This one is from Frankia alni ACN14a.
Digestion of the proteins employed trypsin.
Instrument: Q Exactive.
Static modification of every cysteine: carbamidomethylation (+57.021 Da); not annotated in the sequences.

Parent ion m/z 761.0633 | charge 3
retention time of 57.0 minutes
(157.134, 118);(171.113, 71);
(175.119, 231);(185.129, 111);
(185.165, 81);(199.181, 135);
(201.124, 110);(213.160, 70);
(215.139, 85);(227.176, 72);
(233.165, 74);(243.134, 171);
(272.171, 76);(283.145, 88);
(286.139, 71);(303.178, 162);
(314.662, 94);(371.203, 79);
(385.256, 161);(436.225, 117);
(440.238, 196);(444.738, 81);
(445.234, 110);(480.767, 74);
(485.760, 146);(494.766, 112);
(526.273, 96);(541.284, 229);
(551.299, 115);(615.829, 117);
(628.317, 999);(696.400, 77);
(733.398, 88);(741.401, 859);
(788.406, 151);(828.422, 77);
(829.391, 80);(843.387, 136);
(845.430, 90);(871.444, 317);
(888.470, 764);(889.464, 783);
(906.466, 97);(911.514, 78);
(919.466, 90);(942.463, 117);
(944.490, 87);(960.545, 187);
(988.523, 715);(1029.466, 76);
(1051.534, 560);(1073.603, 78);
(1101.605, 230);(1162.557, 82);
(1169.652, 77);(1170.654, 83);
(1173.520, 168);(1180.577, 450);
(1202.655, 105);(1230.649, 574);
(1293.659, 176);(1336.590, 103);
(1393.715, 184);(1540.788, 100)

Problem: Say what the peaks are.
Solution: 175.119 (y1 +R); 303.178 (y3 +GA); 440.238 (y4 +H); 541.284 (y5 +T); 628.317 (y6 +S); 314.662 (y6^2+); 741.401 (y7 +I); 371.203 (y7^2+); 888.470 (y8 +F); 444.738 (y8^2+); 1051.534 (y9 +Y); 526.273 (y9^2+); 1180.577 (y10 +E); 1293.659 (y11 +L); 788.406 (b7); 445.234 (b8^2+ +T); 988.523 (b9 +V); 494.766 (b9^2+); 1101.605 (b10 +L); 1230.649 (b11 +E); 615.829 (b11^2+); 1393.715 (b12 +Y); 1540.788 (b13 +F); 1162.557 (y10-H2O); 871.444 (b8-H2O); 436.225 (b8-H2O^2+); 485.760 (b9-H2O^2+); 1202.655 (a11); 171.113 (internal-GL); 185.165 (internal-VL-CO); 201.124 (internal-TV); 213.160 (internal-VL); 215.139 (internal-LT); 243.134 (internal-LE)

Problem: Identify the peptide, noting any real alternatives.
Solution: ANFREGLTVLEYFISTHGAR
Match confidence: 0.99
Close rivals: none

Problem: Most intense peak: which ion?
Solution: mz=628.317; ion=y6; description=the last 6 residues (STHGAR), charge 1+